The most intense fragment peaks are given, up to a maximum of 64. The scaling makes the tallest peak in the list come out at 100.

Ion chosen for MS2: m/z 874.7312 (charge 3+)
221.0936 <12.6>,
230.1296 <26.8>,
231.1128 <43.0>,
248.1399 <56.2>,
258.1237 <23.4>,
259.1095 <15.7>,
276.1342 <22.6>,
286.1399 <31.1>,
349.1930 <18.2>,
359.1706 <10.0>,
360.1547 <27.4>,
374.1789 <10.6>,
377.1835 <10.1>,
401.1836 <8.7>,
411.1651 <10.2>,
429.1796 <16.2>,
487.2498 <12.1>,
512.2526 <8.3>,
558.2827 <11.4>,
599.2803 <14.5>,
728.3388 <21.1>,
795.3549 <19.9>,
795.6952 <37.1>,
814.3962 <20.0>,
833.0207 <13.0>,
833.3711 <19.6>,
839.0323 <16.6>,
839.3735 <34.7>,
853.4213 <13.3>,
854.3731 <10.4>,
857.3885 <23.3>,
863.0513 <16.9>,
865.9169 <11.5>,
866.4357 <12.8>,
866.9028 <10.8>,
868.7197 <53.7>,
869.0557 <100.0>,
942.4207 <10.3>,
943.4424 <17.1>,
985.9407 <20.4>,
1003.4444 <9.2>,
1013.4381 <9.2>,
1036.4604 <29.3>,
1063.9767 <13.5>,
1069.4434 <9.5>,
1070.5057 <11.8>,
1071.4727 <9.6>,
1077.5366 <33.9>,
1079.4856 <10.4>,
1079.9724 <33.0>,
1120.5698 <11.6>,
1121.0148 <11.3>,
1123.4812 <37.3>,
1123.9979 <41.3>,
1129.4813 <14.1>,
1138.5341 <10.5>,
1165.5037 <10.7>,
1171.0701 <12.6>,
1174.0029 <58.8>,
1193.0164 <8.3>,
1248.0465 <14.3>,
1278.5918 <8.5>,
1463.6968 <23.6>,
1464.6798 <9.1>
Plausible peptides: {"QFTSSTSYNRGDSTFESKSYKMA": "confident"}
Modified residues: none
Molecular formula: C112H168N30O41S
Bonds covered: 13 of 22
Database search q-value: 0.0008
Protein's organism: Homo sapiens
Precursor neutral mass: 2621.172 Da
Assignments:
- 221.0936: y2
- 248.1399: a2
- 258.1237: b2-H2O
- 259.1095: b2-NH3
- 276.1342: b2
- 349.1930: y3
- 359.1706: b3-H2O
- 360.1547: b3-NH3
- 377.1835: b3
- 512.2526: y4
- 599.2803: y5
- 795.3549: y14-NH3²⁺
- 814.3962: y7
- 868.7197: precursor-H2O³⁺
- 869.0557: precursor-NH3³⁺
- 942.4207: y16²⁺
- 943.4424: y8
- 985.9407: y17²⁺
- 1003.4444: b18-H2O²⁺
- 1036.4604: y18²⁺
- 1071.4727: y19-NH3²⁺
- 1079.9724: y19²⁺
- 1123.4812: y20²⁺
- 1165.5037: y21-NH3²⁺
- 1174.0029: y21²⁺
- 1193.0164: b21-NH3²⁺
- 1278.5918: y11

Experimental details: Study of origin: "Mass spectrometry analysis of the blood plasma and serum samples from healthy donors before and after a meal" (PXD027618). Sample species: Homo sapiens. Healthy donors gave serum before a meal and 3, 5, 7 and 9 h after a meal to follow how microbiota-derived (non-human) peptides in the bloodstream change over time after food intake. Serum peptidomes were searched against a combined human and human-microbiota protein database. The spectra come from peptides that were not subjected to protease digestion. The measurements were made on Q Exactive HF.